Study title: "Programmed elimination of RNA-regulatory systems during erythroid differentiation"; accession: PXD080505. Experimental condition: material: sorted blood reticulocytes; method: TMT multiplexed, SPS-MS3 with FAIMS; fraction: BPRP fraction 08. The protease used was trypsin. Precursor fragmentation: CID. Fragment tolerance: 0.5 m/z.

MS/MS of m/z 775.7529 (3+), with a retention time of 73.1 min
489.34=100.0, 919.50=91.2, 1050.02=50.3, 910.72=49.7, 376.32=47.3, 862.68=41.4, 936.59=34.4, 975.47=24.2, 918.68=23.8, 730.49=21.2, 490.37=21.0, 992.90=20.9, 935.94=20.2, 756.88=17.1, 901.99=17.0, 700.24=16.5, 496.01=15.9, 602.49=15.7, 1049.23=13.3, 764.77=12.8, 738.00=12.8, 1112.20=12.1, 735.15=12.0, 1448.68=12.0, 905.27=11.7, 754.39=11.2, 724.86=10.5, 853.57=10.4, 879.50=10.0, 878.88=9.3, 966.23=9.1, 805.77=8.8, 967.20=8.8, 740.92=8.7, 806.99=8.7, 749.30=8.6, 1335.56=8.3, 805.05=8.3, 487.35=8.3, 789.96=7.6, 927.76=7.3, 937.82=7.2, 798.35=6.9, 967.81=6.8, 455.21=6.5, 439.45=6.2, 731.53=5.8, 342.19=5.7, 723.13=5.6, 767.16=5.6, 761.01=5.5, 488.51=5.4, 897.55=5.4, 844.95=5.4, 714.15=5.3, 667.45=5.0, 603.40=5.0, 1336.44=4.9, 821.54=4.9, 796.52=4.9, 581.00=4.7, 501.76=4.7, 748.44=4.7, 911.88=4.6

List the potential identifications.
NLNLNDESQHGLLM[+15.9949]QLLK[+229.1629]
Match confidence: very high, 99%
Not ruled out: -

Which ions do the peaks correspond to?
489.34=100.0 y2, 919.50=91.2 none, 1050.02=50.3 y16++, 910.72=49.7 none, 376.32=47.3 y1, 862.68=41.4 b15++, 936.59=34.4 none, 975.47=24.2 b17++, 918.68=23.8 none, 730.49=21.2 y4, 490.37=21.0 y2 iso1, 992.90=20.9 y15++, 935.94=20.2 y14++, 756.88=17.1 y11++, 901.99=17.0 none, 700.24=16.5 y16+++, 496.01=15.9 y6++, 602.49=15.7 y3, 1049.23=13.3 none, 764.77=12.8 none, 738.00=12.8 y17+++, 1112.20=12.1 none, 735.15=12.0 none, 1448.68=12.0 b13, 905.27=11.7 none, 754.39=11.2 none, 724.86=10.5 b13++, 853.57=10.4 b15-H2O++, 879.50=10.0 none, 878.88=9.3 y13++, 966.23=9.1 none, 805.77=8.8 none, 967.20=8.8 none, 740.92=8.7 none, 806.99=8.7 none, 749.30=8.6 none, 1335.56=8.3 b12, 805.05=8.3 none, 487.35=8.3 none, 789.96=7.6 none, 927.76=7.3 none, 937.82=7.2 none, 798.35=6.9 b14++, 967.81=6.8 none, 455.21=6.5 b4, 439.45=6.2 y5++, 731.53=5.8 y4 iso1, 342.19=5.7 b3, 723.13=5.6 none, 767.16=5.6 none, 761.01=5.5 none, 488.51=5.4 none, 897.55=5.4 none, 844.95=5.4 none, 714.15=5.3 none, 667.45=5.0 none, 603.40=5.0 y3 iso1, 1336.44=4.9 b12 iso1, 821.54=4.9 y12++, 796.52=4.9 none, 581.00=4.7 none, 501.76=4.7 none, 748.44=4.7 none, 911.88=4.6 none

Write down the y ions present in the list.
y1, y2, y3, y4, y5, y6, y11, y12, y13, y14, y15, y16 and y17.